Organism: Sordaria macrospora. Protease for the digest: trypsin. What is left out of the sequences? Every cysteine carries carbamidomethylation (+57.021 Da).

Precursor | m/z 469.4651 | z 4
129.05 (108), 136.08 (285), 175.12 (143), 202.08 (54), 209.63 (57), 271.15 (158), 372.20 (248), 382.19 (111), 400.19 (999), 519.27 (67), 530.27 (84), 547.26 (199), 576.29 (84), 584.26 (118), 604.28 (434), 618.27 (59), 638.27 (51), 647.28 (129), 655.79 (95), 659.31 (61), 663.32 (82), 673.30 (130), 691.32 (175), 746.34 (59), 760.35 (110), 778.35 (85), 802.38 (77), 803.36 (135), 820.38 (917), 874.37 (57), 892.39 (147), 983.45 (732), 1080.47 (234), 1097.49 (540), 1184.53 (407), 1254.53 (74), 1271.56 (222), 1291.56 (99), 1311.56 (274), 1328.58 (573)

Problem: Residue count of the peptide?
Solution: 16 residues in total.

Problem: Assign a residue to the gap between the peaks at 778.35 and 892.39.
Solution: The interval measures 114.04 and matches asparagine (N), residue mass 114.04.

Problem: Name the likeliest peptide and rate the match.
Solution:
1. RNEFGSSNYGSEESRR, 0.99

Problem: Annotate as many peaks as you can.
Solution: 136.08 is imm(Y) | 175.12 is y1 | 202.08 is SN internal | 209.63 is y3^2+ | 271.15 is b2 | 372.20 is a3 | 382.19 is y6^2+ | 400.19 is b3 | 519.27 is a4 | 530.27 is y4-NH3 | 547.26 is b4 | 576.29 is a5 | 584.26 is y10-NH3^2+ | 604.28 is b5 | 655.79 is y12-H2O^2+ | 659.31 is y5-NH3 | 663.32 is a6 | 673.30 is b6-H2O | 691.32 is b6 | 746.34 is y6-NH3 | 778.35 is b7 | 802.38 is y7-H2O | 803.36 is y7-NH3 | 820.38 is y7 | 874.37 is b8-H2O | 892.39 is b8 | 983.45 is y8 | 1080.47 is y9-NH3 | 1097.49 is y9 | 1184.53 is y10 | 1254.53 is y11-NH3 | 1271.56 is y11 | 1311.56 is y12-NH3 | 1328.58 is y12

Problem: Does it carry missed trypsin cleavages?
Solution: 2, namely after R1 and R15.

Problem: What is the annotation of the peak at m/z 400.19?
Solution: The peak at m/z 400.19 is the ion b3, which here means the first 3 residues (RNE), charge 1+.

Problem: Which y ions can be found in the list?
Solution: y1, y3, y6, y7, y8, y9, y10, y11 and y12.